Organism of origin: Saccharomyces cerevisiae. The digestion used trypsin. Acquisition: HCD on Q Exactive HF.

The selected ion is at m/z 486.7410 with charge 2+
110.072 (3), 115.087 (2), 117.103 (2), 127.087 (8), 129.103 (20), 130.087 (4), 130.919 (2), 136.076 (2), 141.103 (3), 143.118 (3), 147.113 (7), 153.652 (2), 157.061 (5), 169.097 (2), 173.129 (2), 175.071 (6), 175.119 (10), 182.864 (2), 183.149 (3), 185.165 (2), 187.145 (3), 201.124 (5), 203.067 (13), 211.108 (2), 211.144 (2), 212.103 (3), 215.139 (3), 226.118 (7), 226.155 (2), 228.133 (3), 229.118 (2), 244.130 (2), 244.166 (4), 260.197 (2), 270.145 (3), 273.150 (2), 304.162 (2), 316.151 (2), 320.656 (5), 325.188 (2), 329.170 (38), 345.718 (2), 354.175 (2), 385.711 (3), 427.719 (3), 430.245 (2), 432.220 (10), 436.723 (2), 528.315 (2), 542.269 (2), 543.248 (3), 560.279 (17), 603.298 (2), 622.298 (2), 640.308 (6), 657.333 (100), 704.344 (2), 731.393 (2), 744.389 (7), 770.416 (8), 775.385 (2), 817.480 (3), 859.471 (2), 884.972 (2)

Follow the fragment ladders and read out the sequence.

Given a precursor m/z of 486.7410 and a charge of 2+, the neutral mass equals 971.467 Da.

y series, C-terminal end first, starting from the mass of water plus a proton (19.018):
y1 175.119: +156.101 = R
y2 304.162: +129.043 = E
y3 432.220: +128.058 = Q
y4 560.279: +128.059 = Q
y5 657.333: +97.054 = P
y6 770.416: +113.083 = L/I
Mass difference, last y ion to MH+: 202.06 = possibly A + M, or D + S (order not shown)

b ladder, read from the N-terminal end, beginning with a proton (1.007):
b2 203.067: +202.060 = possibly A + M, or D + S (order not shown)
b3 316.151: +113.084 = L/I

Reading, N- to C-terminus: (202.060 Da)LPQQER (unresolved stretches are given as masses). L stands for leucine or isoleucine, which have the same mass.

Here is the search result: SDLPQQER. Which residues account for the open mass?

202.060: SD, 202.059 by calculation
Whole peptide: calculated 971.467 Da, measured 971.467.

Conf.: 99%
Peak labels:
| m/z | ion |
|---|---|
| 175.071 | a2 |
| 175.119 | y1 |
| 183.149 | int. LP-CO |
| 201.124 | int. DL-CO |
| 203.067 | b2 |
| 211.144 | int. LP |
| 226.118 | int. PQ |
| 229.118 | int. DL |
| 304.162 | y2 |
| 316.151 | b3 |
| 320.656 | y5-NH3++ |
| 329.170 | y5++ |
| 354.175 | int. PQQ |
| 385.711 | y6++ |
| 432.220 | y3 |
| 542.269 | y4-H2O |
| 543.248 | y4-NH3 |
| 560.279 | y4 |
| 640.308 | y5-NH3 |
| 657.333 | y5 |
| 770.416 | y6 |